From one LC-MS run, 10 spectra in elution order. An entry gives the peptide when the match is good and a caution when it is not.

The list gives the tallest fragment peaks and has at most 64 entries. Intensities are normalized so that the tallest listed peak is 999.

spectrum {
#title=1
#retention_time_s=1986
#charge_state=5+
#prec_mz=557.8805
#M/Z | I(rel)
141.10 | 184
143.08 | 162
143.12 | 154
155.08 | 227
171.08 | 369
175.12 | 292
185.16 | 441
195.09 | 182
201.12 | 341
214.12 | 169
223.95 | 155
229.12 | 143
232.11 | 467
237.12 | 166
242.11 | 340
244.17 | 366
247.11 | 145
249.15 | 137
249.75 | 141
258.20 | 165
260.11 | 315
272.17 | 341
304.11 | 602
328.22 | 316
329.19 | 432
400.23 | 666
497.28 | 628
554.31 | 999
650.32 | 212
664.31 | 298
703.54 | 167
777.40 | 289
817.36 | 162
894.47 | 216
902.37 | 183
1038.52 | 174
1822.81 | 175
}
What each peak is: 175.12 [y1 +R], 272.17 [y2 +P], 329.19 [y3 +G], 400.23 [y4 +A], 497.28 [y5 +P], 249.15 [y5²⁺], 554.31 [y6 +G], 242.11 [internal SPG]
Proposed peptide: DENIYRERLPHYFPVDSPGPAGPR at M+3
Conf.: 0.85
Formula: C125H184N36O37
Explained intensity: 35%
Bond coverage: 6 of 23
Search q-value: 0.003
Source protein: Mono-ADP ribosylhydrolase 1 (MACROD1, A0A3Q1M2P0)
Protein positions: 310-333
Species: Bos taurus

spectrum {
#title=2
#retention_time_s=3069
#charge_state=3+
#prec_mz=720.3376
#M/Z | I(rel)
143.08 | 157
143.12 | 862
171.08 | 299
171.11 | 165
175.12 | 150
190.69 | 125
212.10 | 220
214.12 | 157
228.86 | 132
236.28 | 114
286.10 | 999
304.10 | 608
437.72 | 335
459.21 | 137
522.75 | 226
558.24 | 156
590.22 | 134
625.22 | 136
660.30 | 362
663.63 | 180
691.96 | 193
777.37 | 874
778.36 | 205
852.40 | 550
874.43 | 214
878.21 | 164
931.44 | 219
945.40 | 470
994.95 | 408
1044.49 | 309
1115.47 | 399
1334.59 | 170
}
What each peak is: 175.12 [y1 +R], 777.37 [y7], 874.43 [y8 +P], 437.72 [y8²⁺], 931.44 [y9 +G], 1044.49 [y10 +P[Oxidation]], 522.75 [y10²⁺], 852.40 [y16²⁺], 994.95 [y19²⁺ +P[Oxidation]GD], 171.11 [b2 +GL], 143.12 [a2], 143.08 [internal P[Oxidation]G-CO], 171.08 [internal P[Oxidation]G], 286.10 [internal P[Oxidation]GD]
Proposed peptide: GLP[Oxidation]GDP[Oxidation]GREGFP[Oxidation]GPP[Oxidation]GFMGPR
Conf.: 0.35

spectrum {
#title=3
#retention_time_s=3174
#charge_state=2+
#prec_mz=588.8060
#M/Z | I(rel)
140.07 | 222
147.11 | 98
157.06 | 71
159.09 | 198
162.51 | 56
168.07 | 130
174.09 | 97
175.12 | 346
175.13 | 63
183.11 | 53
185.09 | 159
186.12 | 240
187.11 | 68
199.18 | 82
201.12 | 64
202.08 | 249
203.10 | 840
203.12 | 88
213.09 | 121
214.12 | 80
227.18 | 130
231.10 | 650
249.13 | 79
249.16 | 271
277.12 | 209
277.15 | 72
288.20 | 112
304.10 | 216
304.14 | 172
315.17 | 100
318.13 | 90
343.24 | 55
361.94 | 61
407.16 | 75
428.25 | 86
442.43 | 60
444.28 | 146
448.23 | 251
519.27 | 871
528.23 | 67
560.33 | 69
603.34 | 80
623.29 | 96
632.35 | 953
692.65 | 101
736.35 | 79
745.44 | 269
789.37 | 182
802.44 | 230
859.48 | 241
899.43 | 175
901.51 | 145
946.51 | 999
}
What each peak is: 175.12 [y1 +R], 288.20 [y2 +I], 448.23 [y3 +C[Carbamidomethyl]], 519.27 [y4 +A], 632.35 [y5 +L], 745.44 [y6 +L], 859.48 [y7 +N], 946.51 [y8 +S], 231.10 [b2 +TE], 318.13 [b3 +S], 213.09 [b2-H2O], 528.23 [b5-NH3], 203.10 [a2], 174.09 [internal SN-CO], 199.18 [internal LL-CO], 202.08 [internal SN], 227.18 [internal LL], 315.17 [internal SNL]
Proposed peptide: TESNLLAC[Carbamidomethyl]IR
Conf.: 0.99
Formula: C48H85N15O17S
Explained intensity: 60%
Bond coverage: 8 of 9
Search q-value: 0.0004

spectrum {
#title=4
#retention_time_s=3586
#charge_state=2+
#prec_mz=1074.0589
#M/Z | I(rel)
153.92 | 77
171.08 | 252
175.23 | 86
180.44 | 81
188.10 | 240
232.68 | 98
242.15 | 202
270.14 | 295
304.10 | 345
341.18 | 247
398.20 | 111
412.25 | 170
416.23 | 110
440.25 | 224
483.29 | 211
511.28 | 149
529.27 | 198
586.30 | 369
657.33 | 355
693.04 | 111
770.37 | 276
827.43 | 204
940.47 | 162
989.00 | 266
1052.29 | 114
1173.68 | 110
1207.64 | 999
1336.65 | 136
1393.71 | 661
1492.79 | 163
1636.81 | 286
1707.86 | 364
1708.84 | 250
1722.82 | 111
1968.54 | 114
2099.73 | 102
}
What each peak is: 416.23 [y4], 529.27 [y5 +P[Oxidation]], 586.30 [y6 +G], 657.33 [y7 +A], 827.43 [y9 +GI], 1207.64 [y13], 1393.71 [y15 +GE], 1492.79 [y16 +V], 1636.81 [y18 +GS], 1707.86 [y19 +A], 989.00 [y22²⁺ +P[Oxidation]GV], 341.18 [b4], 440.25 [b5 +V], 511.28 [b6 +A], 940.47 [b11], 412.25 [a5], 483.29 [a6], 171.08 [internal P[Oxidation]G], 242.15 [internal GIA], 270.14 [internal P[Oxidation]GV], 398.20 [internal P[Oxidation]GVAG]
Proposed peptide: GLP[Oxidation]GVAGSVGEP[Oxidation]GPLGIAGP[Oxidation]P[Oxidation]GAR
Conf.: 0.70

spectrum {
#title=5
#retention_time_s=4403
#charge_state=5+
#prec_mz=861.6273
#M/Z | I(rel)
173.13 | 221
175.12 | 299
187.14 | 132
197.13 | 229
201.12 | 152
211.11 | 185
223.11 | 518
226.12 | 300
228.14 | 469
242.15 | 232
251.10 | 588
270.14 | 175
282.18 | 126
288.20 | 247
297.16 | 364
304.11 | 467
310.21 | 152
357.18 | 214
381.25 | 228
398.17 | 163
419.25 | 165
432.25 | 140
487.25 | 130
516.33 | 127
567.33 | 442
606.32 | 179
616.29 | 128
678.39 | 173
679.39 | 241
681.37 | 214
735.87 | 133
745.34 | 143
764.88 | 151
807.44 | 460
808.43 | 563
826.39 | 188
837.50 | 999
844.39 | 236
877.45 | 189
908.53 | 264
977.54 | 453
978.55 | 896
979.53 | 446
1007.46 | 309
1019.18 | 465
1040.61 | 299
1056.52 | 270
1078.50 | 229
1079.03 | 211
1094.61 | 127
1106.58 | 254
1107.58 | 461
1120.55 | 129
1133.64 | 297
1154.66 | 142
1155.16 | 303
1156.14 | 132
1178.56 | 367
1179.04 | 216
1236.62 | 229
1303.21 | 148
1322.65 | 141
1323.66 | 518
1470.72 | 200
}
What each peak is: 175.12 [y1 +R], 877.45 [y8], 1019.18 [y27³⁺], 201.12 [b2 +IS], 487.25 [b5 +SAQ], 616.29 [b6 +E], 745.34 [b7 +E], 844.39 [b8 +V], 1007.46 [b9 +Y], 1120.55 [b10 +L], 1470.72 [b26²⁺], 270.14 [b3-H2O], 826.39 [b8-H2O], 173.13 [a2]
Proposed peptide: ISSAQEEVYLQPSEEHINVLSLKEESFTTHGTNFPVSR at M+1
Conf.: 0.65
Could also be: ISSAQEEVYLQPSEEHIN[Deamidated]VLSLKEESFTTHGTNFPVSR, 0.20
Either deamidation, or the instrument picked a heavier isotope.
Source protein: Laminin subunit alpha-2 (LAMA2, F1MMT2)
Protein positions: 640-677
Species: Bos taurus

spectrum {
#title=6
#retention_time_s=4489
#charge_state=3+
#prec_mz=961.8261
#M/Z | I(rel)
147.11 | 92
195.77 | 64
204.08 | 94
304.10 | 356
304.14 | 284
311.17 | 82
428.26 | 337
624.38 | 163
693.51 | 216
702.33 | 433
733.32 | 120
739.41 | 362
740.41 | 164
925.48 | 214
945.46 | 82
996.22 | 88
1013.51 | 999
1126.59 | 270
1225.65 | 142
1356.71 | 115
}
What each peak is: 147.11 [y1 +K], 702.33 [y6], 1013.51 [y9 +PTI], 1126.59 [y10 +L], 1356.71 [y12 +MV], 428.26 [b4], 624.38 [b6 +PV], 739.41 [b7 +D], 925.48 [b8 +W], 1225.65 [b11 +KN[Deamidated]G]
Proposed peptide: RVATPVDWKN[Deamidated]GDSVMVLPTIPEEEAK at M+1
Conf.: 0.90
Formula: C127H204N32O42S
Explained intensity: 67%
Bond coverage: 10 of 25
Source protein: Peroxiredoxin-6 (PRDX6, O77834)
Protein positions: 174-199
Species: Bos taurus

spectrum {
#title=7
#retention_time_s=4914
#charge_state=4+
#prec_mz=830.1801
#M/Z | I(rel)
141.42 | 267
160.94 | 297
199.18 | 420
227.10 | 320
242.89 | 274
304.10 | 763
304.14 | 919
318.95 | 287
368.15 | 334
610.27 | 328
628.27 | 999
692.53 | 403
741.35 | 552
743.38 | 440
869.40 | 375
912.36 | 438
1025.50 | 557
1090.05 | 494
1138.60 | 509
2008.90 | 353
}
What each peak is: 628.27 [b6], 741.35 [b7 +I], 869.40 [b8 +Q], 1025.50 [b10 +VG], 1138.60 [b11 +L], 610.27 [b6-H2O]
Proposed peptide: HTSTSNIQVGLPELASVSNHVSSPFELSIHK at M+2
Conf.: 0.45
Could also be: HTSTSNIQVGLPELASVSN[Deamidated]HVSSPFELSIHK at M+1, 0.15
Either deamidation, or the instrument picked a heavier isotope.

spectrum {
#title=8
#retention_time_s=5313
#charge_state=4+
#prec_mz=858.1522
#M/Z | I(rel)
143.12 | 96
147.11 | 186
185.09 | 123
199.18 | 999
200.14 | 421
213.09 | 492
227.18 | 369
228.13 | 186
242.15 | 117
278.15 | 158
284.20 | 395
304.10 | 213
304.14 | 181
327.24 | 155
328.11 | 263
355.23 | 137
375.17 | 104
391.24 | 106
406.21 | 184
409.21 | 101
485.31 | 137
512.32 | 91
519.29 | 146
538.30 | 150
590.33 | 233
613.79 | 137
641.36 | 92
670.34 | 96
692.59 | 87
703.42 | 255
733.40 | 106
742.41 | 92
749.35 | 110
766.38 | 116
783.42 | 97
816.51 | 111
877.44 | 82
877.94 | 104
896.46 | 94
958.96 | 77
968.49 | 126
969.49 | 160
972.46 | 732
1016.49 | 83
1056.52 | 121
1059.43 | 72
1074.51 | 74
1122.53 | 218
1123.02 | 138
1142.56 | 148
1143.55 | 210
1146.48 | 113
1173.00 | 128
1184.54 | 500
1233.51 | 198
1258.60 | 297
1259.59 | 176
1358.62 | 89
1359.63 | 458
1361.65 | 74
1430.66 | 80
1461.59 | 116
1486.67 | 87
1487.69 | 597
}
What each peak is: 147.11 [y1 +K], 406.21 [y3 +MQ], 519.29 [y4 +L], 590.33 [y5 +A], 703.42 [y6 +L], 816.51 [y7 +L], 877.44 [y16²⁺], 958.96 [y17²⁺ +Y], 1016.49 [y18²⁺ +D], 1122.53 [y20²⁺ +PD], 512.32 [b4], 641.36 [b5 +E], 742.41 [b6 +T], 972.46 [b8 +DD], 1184.54 [b10 +PD], 328.11 [internal DDP], 877.94 [y16²⁺ M+1]
Proposed peptide: IRLEETDDPDPDDYGGRESGC[Carbamidomethyl]SFLLALMQK at M+2
Conf.: 0.90
Formula: C145H227N39O53S2
Explained intensity: 28%
Bond coverage: 14 of 29
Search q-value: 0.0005
Source protein: Calpain-1 catalytic subunit (CAPN1, Q27970)
Protein positions: 399-428
Species: Bos taurus

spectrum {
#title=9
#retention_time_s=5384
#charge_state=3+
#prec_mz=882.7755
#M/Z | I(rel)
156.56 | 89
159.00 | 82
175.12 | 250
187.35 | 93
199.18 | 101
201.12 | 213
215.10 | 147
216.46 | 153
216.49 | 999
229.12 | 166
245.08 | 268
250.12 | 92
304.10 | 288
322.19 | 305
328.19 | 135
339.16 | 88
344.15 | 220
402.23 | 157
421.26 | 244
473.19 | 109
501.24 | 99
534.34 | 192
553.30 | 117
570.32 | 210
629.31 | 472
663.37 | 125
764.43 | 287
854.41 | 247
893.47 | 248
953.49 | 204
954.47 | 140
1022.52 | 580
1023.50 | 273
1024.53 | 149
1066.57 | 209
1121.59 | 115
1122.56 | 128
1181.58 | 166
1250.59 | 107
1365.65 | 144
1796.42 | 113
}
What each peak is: 175.12 [y1 +R], 322.19 [y2 +F], 421.26 [y3 +V], 534.34 [y4 +I], 764.43 [y6 +TE], 893.47 [y7 +E], 1022.52 [y8 +E], 1121.59 [y9 +V], 1365.65 [y11 +DE], 501.24 [b4], 629.31 [b5 +Q], 854.41 [b7 +PQ], 953.49 [b8 +V], 1066.57 [b9 +I], 1181.58 [b10 +D], 201.12 [internal ID-CO], 215.10 [internal DV], 229.12 [internal ID], 245.08 [internal DE], 328.19 [internal VID], 344.15 [internal VDE], 553.30 [internal PQVID]
Proposed peptide: FPQQQPQVIDVDEVEETEIVFR at M+1
Conf.: 0.99
Formula: C118H181N29O40
Explained intensity: 59%
Bond coverage: 15 of 21
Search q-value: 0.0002
Source protein: Nidogen-1 (NID1, A6QNS6)
Protein positions: 357-378
Species: Bos taurus

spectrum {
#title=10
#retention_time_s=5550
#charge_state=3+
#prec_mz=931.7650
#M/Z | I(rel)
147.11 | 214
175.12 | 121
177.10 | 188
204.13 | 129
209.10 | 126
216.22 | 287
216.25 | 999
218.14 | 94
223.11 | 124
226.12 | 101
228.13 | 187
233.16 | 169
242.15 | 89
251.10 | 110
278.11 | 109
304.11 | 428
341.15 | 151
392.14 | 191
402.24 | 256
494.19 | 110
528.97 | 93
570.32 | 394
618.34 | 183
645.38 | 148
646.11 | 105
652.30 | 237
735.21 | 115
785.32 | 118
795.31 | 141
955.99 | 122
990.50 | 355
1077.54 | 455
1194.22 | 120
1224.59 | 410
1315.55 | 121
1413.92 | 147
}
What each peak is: 147.11 [y1 +K], 618.34 [y5], 990.50 [y9], 1077.54 [y10 +S], 1224.59 [y11 +F], 392.14 [b3 +FED], 652.30 [b5 +FL]
Proposed peptide: FEDFLEDSQESQIFSGSDITQLEK at M+1
Conf.: 0.90
Formula: C122H182N28O47
Explained intensity: 27%
Bond coverage: 7 of 23
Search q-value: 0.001
Source protein: Dystonin (DST, A0AAA9SCC2)
Protein positions: 1112-1135
Species: Bos taurus

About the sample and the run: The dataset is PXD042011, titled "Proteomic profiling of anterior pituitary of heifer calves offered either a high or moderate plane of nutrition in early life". Source species: Bos taurus. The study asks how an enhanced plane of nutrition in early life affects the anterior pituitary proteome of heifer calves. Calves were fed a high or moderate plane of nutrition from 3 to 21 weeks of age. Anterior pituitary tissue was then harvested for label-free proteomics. The protease here was trypsin. How were the spectra acquired? On Q Exactive HF, using HCD.